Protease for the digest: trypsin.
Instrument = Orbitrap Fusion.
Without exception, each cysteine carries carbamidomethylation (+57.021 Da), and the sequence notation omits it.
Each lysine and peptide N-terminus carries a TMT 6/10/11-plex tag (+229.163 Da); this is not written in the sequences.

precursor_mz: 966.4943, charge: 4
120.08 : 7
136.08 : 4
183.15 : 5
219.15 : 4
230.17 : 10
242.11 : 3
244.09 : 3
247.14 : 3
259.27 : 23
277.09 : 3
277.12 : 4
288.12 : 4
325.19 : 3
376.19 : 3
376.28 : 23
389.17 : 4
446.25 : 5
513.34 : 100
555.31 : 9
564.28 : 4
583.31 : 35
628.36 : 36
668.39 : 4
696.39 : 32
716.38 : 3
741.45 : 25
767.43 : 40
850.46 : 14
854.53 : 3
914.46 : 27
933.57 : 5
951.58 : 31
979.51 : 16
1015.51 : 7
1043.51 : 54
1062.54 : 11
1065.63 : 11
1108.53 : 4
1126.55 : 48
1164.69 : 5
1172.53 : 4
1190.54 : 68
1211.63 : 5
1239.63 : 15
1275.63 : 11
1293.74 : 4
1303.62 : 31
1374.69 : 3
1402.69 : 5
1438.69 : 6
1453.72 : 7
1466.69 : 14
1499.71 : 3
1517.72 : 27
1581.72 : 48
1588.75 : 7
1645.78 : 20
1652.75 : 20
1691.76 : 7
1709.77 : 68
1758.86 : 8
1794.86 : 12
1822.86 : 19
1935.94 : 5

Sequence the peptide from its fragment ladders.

With m/z 966.4943 and charge 4+, the precursor has a neutral mass of 3861.948 Da.

y ladder (C-terminus first), start = water + proton (19.018):
y1 376.28: +357.26 = K(+229.16)
y2 513.34: +137.06 = H
y3 628.36: +115.02 = D
y4 741.45: +113.09 = L/I
y5 854.53: +113.08 = L/I
y6 951.58: +97.05 = P
y7 1065.63: +114.05 = N
y8 1164.69: +99.06 = V
y9 1293.74: +129.05 = E
Subtract the last y ion from the whole peptide (MH+): 2569.22 = residues left unassigned

Take a proton (1.007) as the start and read the b series from the N-terminus:
b2 446.25: +445.24 = a mass that would fit D + T, or E + S, after taking off the terminal +229.16
b3 583.31: +137.06 = H
b4 696.39: +113.08 = L/I
b5 767.43: +71.04 = A
b6 914.46: +147.03 = M(+15.99)
b7 1043.51: +129.05 = E
b8 1190.54: +147.03 = M(+15.99)
b9 1303.62: +113.08 = L/I
b10 1466.69: +163.07 = Y
b11 1581.72: +115.03 = D
b12 1652.75: +71.03 = A
b13 1709.77: +57.02 = G
b14 1822.86: +113.09 = L/I
b15 1935.94: +113.08 = L/I

Joining the ladders at b 1935.94 and y 1293.74: 634.28 = residues left unassigned

Partial sequence: [445.24]HLAM(+15.99)EM(+15.99)LYDAGLL[634.28]EVNPLLDHK. Any L could be I.

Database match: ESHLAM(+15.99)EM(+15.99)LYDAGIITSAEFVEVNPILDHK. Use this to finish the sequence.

(+229.16)-ES weighs 445.238, for the gap of 445.24.
TSAEFV weighs 634.296, for the gap of 634.28.
Its calculated mass is 3861.957 Da, and the precursor gives 3861.948.

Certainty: 99%
Matched peaks: 120.08: imm F | 136.08: imm Y | 219.15: internal FV-CO | 230.17: tag ion | 244.09: internal DAG | 247.14: internal FV | 277.09: internal M(+15.99)E | 277.12: internal EF | 288.12: internal SAE | 325.19: internal NPI | 376.19: internal EFV | 376.28: y1 | 389.17: internal TSAE | 446.25: b2 | 513.34: y2 | 555.31: a3 | 583.31: b3 | 628.36: y3 | 668.39: a4 | 696.39: b4 | 741.45: y4 | 767.43: b5 | 850.46: b6-CH4SO | 854.53: y5 | 914.46: b6 | 933.57: y6-H2O | 951.58: y6 | 979.51: b7-CH4SO | 1015.51: a7 | 1043.51: b7 | 1065.63: y7 | 1126.55: b8-CH4SO | 1164.69: y8 | 1172.53: b8-H2O | 1190.54: b8 | 1239.63: b9-CH4SO | 1275.63: a9 | 1293.74: y9 | 1303.62: b9 | 1402.69: b10-CH4SO | 1438.69: a10 | 1466.69: b10 | 1517.72: b11-CH4SO | 1581.72: b11 | 1588.75: b12-CH4SO | 1645.78: b13-CH4SO | 1652.75: b12 | 1691.76: b13-H2O | 1709.77: b13 | 1758.86: b14-CH4SO | 1794.86: a14 | 1822.86: b14 | 1935.94: b15